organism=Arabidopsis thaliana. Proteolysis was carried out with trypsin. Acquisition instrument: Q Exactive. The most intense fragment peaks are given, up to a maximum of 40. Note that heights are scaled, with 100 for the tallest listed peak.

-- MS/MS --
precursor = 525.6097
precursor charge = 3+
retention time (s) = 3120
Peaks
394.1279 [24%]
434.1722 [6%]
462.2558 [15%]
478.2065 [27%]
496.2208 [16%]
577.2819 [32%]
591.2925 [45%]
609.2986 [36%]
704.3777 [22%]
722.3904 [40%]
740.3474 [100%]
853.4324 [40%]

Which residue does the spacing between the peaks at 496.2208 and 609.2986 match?
The match is leucine or isoleucine (L/I): gap 113.0778, residue mass 113.0841.

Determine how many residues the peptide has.
13 residues.

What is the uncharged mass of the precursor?
The m/z less the proton mass (1.00728), all multiplied by 3, is 1573.807 Da.

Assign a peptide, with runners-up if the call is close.
1. EQHTLIIYDDLSK	high, 99%

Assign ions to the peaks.
internal-YDD 394.13
y4 462.26
b4-H2O 478.21
b4 496.22
y5 577.28
b5-H2O 591.29
b5 609.30
b6-H2O 704.38
b6 722.39
y6 740.35
y7 853.43